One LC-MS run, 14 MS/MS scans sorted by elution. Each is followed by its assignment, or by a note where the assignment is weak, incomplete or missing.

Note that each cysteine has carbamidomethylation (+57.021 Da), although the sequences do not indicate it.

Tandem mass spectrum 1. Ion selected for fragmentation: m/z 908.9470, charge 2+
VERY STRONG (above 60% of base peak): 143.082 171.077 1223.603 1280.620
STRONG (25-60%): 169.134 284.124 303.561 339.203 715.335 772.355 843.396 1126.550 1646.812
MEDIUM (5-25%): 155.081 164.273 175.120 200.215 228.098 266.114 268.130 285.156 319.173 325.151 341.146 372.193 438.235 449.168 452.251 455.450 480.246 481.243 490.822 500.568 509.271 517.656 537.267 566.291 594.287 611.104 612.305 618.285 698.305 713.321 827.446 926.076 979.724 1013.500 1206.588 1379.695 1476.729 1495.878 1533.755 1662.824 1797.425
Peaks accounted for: 175.120 y1, 319.173 y3, 618.285 y6, 715.335 y7, 772.355 y8, 843.396 y9, 1013.500 y11, 1126.550 y12, 1223.603 y13, 612.305 y13++, 1280.620 y14, 1379.695 y15, 1533.755 y17, 1646.812 y18, 171.077 b2, 284.124 b3, 341.146 b4, 537.267 b6, 594.287 b7, 698.305 y7-NH3, 266.114 b3-H2O, 143.082 a2, 509.271 a6, 566.291 a7, 155.081 int(GP), 268.130 int(P[Oxidation]GP), 325.151 int(GPP[Oxidation]G), 339.203 int(LAGP), 452.251 int(PP[Oxidation]GLA), 480.246 int(P[Oxidation]P[Oxidation]GPV)
Best match: GP[Oxidation]P[Oxidation]GPVGPP[Oxidation]GLAGPP[Oxidation]GESGR
Estimated confidence: likely
Runners-up: none

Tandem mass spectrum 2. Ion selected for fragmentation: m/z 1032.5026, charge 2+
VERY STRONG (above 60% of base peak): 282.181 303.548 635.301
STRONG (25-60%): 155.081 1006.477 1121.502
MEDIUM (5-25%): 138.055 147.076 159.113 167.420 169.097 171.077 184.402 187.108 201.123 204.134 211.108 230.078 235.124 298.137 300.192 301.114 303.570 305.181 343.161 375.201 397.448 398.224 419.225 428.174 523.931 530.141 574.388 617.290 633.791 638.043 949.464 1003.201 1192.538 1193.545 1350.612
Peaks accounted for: 204.134 y2, 305.181 y3, 419.225 y4, 635.301 y6, 949.464 y9, 1006.477 y10, 1121.502 y11, 1192.538 y12, 1350.612 y14, 187.108 b2, 300.192 b3, 617.290 y6-H2O, 169.097 b2-H2O, 282.181 b3-H2O, 159.113 a2, 201.123 int(SI), 230.078 int(DN), 301.114 int(DNA), 343.161 int(IDN), 1193.545 y12 isotope
Best match: VSIIDNAGTAN[Deamidated]GSNISENTGK at M+1
Estimated confidence: probable
Runners-up: none

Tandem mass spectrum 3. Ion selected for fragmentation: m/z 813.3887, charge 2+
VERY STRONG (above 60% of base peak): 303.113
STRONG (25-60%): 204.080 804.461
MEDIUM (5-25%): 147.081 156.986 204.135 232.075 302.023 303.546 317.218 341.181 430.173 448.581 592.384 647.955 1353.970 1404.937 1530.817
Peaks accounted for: 204.135 y2, 317.218 y3, 592.384 y5, 804.461 y7, 232.075 b2, 303.113 b3, 204.080 a2, 341.181 int(PDK)
Best match: CAAFQEDPDKFLGK
Estimated confidence: probable
Runners-up: none

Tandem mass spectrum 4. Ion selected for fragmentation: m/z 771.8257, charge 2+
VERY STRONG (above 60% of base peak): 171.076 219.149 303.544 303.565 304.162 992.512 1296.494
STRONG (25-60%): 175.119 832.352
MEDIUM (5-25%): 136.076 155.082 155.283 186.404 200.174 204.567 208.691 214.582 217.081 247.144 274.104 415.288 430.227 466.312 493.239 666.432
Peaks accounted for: 175.119 y1, 832.352 y6, 1296.494 y10, 247.144 b2, 304.162 b3, 219.149 a2, 136.076 imm Y
Best match: FVGDEYYSYDER
Estimated confidence: likely
Runners-up: none

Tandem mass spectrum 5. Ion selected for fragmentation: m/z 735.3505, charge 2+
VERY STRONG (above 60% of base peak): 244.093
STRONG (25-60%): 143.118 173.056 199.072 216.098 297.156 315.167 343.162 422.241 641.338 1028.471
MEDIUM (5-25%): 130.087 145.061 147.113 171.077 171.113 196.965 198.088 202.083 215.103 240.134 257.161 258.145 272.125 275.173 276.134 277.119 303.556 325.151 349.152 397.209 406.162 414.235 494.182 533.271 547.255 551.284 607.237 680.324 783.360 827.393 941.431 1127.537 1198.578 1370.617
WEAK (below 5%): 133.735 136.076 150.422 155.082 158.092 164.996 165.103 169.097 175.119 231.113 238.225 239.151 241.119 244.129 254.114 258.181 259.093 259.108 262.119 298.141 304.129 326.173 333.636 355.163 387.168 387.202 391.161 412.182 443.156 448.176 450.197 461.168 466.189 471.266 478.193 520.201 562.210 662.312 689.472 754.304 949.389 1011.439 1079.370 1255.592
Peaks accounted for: 147.113 y1, 275.173 y2, 422.241 y3, 551.284 y4, 680.324 y5, 827.393 y6, 941.431 y7, 1028.471 y8, 1127.537 y9, 1198.578 y10, 1255.592 y11, 1370.617 y12, 215.103 b2, 272.125 b3, 343.162 b4, 130.087 y1-NH3, 257.161 y2-H2O, 258.145 y2-NH3, 533.271 y4-H2O, 662.312 y5-H2O, 1011.439 y8-NH3, 254.114 b3-H2O, 325.151 b4-H2O, 244.129 a3, 315.167 a4, 244.093 int(N[Deamidated]GA), 349.152 int(SNF), 391.161 int(NFE), 406.162 int(FEE), 478.193 int(SNFE), 520.201 int(NFEE)
Best match: VN[Deamidated]GAVSNFEEFQK
Estimated confidence: confident
Runners-up: none

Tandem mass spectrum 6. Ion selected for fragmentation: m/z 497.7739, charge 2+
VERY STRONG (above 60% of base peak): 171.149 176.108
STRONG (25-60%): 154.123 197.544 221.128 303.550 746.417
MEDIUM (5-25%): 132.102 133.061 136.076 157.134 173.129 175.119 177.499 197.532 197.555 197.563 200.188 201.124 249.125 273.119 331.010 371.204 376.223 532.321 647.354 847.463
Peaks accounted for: 132.102 y1, 376.223 y3, 532.321 y4, 647.354 y5, 746.417 y6, 847.463 y7, 249.125 b2, 221.128 a2, 371.204 int(VDR)
Best match: FTVDRPFL
Estimated confidence: confident
Runners-up: none

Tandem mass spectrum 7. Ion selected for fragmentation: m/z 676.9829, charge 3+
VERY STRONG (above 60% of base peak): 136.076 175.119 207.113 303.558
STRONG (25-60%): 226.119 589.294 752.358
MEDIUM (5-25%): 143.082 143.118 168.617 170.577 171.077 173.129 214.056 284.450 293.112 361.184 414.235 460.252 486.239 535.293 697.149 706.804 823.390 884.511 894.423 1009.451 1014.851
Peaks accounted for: 175.119 y1, 361.184 y3, 460.252 y4, 589.294 y5, 752.358 y6, 823.390 y7, 894.423 y8, 1009.451 y9, 207.113 a2, 143.082 int(AA), 226.119 int(PQ), 293.112 int(YE), 486.239 int(PQLM[Oxidation]), 136.076 imm Y
Best match: SFPQLM[Oxidation]SNVDAAYEVADR
Estimated confidence: likely
Runners-up: SFP[Oxidation]QLMSNVDAAYEVADR (unlikely)
These differ only in where the modification sits.

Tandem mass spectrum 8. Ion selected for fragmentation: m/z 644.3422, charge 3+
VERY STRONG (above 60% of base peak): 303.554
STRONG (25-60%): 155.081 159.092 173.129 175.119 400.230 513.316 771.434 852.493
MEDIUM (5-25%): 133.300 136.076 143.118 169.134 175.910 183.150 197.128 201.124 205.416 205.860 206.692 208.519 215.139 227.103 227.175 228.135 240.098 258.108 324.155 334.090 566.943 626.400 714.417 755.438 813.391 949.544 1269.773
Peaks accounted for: 175.119 y1, 400.230 y4, 513.316 y5, 626.400 y6, 755.438 y7, 852.493 y8, 949.544 y9, 228.135 b3, 813.391 b8, 143.118 a2, 324.155 int(PPE), 159.092 imm W
Best match: VAGAQAWEPAPPELLGPAR at M+1
Estimated confidence: likely
Runners-up: VAGAQ[Deamidated]AWEPAPPELLGPAR (unlikely)
Deamidation and a 13C precursor both add about 1 Da.

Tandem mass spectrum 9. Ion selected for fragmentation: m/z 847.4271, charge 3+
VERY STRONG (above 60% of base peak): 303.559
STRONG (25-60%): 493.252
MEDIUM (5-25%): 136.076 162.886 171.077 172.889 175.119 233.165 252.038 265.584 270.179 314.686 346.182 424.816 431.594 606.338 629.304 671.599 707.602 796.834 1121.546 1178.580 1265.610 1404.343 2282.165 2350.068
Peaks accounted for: 175.119 y1, 346.182 y3, 493.252 y4, 606.338 y5, 1178.580 y11, 1265.610 y12, 629.304 b6, 136.076 imm Y
Best match: VHATGYVNTAFLSGGEESLLFGNR at M+1
Estimated confidence: probable
Runners-up: none

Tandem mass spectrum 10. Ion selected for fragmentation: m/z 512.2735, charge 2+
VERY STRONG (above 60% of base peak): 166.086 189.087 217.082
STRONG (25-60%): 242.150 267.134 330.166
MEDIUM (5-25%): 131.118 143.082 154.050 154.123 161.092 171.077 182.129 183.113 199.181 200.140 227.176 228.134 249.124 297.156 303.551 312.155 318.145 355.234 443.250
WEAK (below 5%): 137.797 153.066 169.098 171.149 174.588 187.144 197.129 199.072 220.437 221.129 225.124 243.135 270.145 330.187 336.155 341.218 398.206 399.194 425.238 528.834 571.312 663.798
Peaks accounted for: 166.086 y1, 267.134 y2, 217.082 b2, 330.166 b3, 443.250 b4, 571.312 b5, 249.124 y2-H2O, 336.155 y3-H2O, 199.072 b2-H2O, 312.155 b3-H2O, 425.238 b4-H2O, 189.087 a2, 199.181 int(LL-CO), 200.140 int(QV-CO), 225.124 int(EL-H2O), 227.176 int(LL), 228.134 int(QV), 242.150 int(LQ), 243.135 int(EL), 341.218 int(LQV), 355.234 int(LLQ)
Best match: SELLQVSTF
Estimated confidence: confident
Runners-up: none

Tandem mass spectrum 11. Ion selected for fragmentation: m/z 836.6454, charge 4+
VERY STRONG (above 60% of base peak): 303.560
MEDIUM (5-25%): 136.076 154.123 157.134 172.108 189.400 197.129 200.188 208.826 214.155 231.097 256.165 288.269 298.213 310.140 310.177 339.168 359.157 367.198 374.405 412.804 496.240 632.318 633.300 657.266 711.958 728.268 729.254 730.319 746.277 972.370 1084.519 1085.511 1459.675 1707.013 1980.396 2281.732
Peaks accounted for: 310.177 y2, 367.198 y3, 496.240 y4, 633.300 y5, 1084.519 y9, 746.277 b6, 972.370 b8, 339.168 b3-NH3, 728.268 b6-H2O, 729.254 b6-NH3, 214.155 a2, 256.165 int(AAL), 298.213 int(ALL), 359.157 int(TEQ), 136.076 imm Y
Best match: QLNCDDPETEQAALLAVDYINSHIHQ[Deamidated]GYK
Estimated confidence: likely
Runners-up: QLNCDDPETEQAALLAVDYIN[Deamidated]SHIHQGYK (unlikely)
These differ only in where the modification sits.

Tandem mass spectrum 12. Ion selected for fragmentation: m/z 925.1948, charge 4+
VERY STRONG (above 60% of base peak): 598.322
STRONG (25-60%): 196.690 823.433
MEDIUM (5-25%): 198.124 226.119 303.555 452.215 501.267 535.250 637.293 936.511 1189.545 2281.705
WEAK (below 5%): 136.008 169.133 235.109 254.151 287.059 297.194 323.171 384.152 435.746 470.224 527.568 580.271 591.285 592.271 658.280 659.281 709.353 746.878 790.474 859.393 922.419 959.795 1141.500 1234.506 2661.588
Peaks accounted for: 501.267 y4, 598.322 y5, 823.433 y7, 936.511 y8, 922.419 b11, 1189.545 b14, 709.353 y6-NH3, 384.152 b5-H2O, 580.271 b7-H2O, 637.293 b8-H2O, 198.124 int(PQ-CO), 226.119 int(PQ), 235.109 int(FS), 254.151 int(GPV), 323.171 int(PQP), 452.215 int(PPQE), 535.250 int(PP[Oxidation]GP[Oxidation]PG)
Best match: TGDAGPVGPP[Oxidation]GP[Oxidation]PGP[Oxidation]P[Oxidation]GPPGPPSGGFDFSFLPQPPQEK
Estimated confidence: unlikely
Runners-up: none

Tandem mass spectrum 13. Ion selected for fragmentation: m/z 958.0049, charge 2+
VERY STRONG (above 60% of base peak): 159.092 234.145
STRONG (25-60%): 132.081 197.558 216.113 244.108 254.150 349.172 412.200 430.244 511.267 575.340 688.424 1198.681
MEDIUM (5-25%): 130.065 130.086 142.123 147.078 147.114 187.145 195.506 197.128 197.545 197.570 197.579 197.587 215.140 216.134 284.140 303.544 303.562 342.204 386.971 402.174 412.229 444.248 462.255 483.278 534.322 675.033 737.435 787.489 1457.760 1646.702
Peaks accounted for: 147.114 y1, 234.145 y2, 349.172 y3, 462.255 y4, 575.340 y5, 688.424 y6, 787.489 y7, 1198.681 y10, 1457.760 y13, 215.140 b2, 130.086 y1-NH3, 216.134 y2-H2O, 444.248 y4-H2O, 197.128 b2-H2O, 254.150 b3-H2O, 187.145 a2, 216.113 int(GW-CO), 244.108 int(GW), 284.140 int(PW), 342.204 int(LLD), 402.174 int(TGWG), 412.200 int(PWQ), 511.267 int(PWQV), 737.435 int(PWQVIL), 159.092 imm W
Best match: LTGWGDSPWQVILLDSK
Estimated confidence: confident
Runners-up: none

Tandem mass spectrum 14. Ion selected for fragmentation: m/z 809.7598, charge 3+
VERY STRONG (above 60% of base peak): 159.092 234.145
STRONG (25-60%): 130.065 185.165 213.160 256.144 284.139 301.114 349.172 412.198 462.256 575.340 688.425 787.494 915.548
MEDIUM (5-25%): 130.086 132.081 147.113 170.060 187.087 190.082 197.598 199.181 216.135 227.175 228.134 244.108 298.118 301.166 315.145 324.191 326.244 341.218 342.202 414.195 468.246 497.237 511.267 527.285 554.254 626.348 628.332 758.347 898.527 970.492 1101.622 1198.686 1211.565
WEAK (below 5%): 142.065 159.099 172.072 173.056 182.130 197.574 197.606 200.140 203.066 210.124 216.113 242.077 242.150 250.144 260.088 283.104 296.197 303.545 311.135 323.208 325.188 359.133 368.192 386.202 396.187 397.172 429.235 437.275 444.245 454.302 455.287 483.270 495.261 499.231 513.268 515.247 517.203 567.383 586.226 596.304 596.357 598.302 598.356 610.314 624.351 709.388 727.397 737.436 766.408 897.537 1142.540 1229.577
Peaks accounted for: 147.113 y1, 234.145 y2, 349.172 y3, 462.256 y4, 575.340 y5, 688.425 y6, 787.494 y7, 915.548 y8, 1101.622 y9, 1198.686 y10, 213.160 b2, 513.268 b5, 626.348 b6, 727.397 b7, 970.492 b9, 1142.540 b11, 1229.577 b12, 130.086 y1-NH3, 216.135 y2-H2O, 444.245 y4-H2O, 897.537 y8-H2O, 898.527 y8-NH3, 495.261 b5-H2O, 709.388 b7-H2O, 766.408 b8-H2O, 1211.565 b12-H2O, 185.165 a2, 598.356 a6, 173.056 int(N[Deamidated]G), 199.181 int(IL-CO), 200.140 int(QV-CO), 203.066 int(DS), 216.113 int(GW-CO), 227.175 int(IL), 228.134 int(QV), 242.077 int(GDS-H2O), 242.150 int(QL), 244.108 int(GW), 256.144 int(PW-CO), 260.088 int(GDS), 284.139 int(PW), 301.114 int(N[Deamidated]GQ), 315.145 int(WQ), 326.244 int(VIL), 341.218 int(QVI), 342.202 int(LLD), 359.133 int(WGD), 412.198 int(PWQ), 414.195 int(N[Deamidated]GQL), 429.235 int(LLDS), 454.302 int(QVIL), 455.287 int(ILLD), 499.231 int(SPWQ), 511.267 int(PWQV), 624.351 int(PWQVI), 737.436 int(PWQVIL), 159.092 imm W
Best match: LVN[Deamidated]GQLTGWGDSPWQVILLDSK
Estimated confidence: probable
Runners-up: LVNGQ[Deamidated]LTGWGDSPWQVILLDSK (unlikely)
These differ only in where the modification sits.

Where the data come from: The sample originates from Equus caballus. Label-free proteomics of equine cheek tooth dentin to find protein changes with ageing and with dental disease (apical infection). Teeth came from three groups of five horses: mature adult, old (healthy, age-matched control for disease) and diseased; this dataset is the dentin part of a four-tissue study. Dentin powder decalcified with EDTA, then guanidine hydrochloride extraction, dialysis, trypsin digestion, C18 ZipTip desalting; nano-LC C18 90 min gradient, Q Exactive HF DDA top16 HCD, label-free quantification. Recorded for this sample: material: dentin. Cleavage enzyme: trypsin. Data were collected on Q Exactive HF.